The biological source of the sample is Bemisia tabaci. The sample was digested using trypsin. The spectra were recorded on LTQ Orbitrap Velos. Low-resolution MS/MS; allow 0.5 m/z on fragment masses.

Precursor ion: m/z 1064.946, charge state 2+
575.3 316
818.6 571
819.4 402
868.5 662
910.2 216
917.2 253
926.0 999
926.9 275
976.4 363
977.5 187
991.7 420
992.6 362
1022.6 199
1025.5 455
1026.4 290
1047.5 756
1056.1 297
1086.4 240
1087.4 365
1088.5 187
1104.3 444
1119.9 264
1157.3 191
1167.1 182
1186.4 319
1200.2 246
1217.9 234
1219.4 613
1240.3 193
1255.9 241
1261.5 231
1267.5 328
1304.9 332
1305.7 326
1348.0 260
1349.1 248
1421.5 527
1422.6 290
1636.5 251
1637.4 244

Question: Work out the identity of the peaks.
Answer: {"y5": 575.3, "y9": 976.4, "y10": 1104.3, "y11": 1219.4, "y13": 1421.5, "y15": 1636.5, "y16++": 868.5, "y17++": 926.0, "b8": 910.2, "b9": 1025.5, "b11": 1240.3, "b18++": 991.7, "y10-H2O": 1086.4, "y7 or y15++": 818.6, "p-H2O++": 1056.1, "y9 isotope": 977.5, "b9 isotope": 1026.4, "y13 isotope": 1422.6, "y15 isotope": 1637.4}

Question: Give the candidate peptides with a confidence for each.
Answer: YDDVSQSDDQSANEGKQDK (0.99)

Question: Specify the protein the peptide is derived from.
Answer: Kinesin light chain (BEMITA_LOCUS5163, A0A9P0F1R7), residues 135 to 153.

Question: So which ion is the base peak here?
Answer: m/z 926.0 is identified as y17++, representing the last 17 residues (DVSQSDDQSANEGKQDK), charge 2+.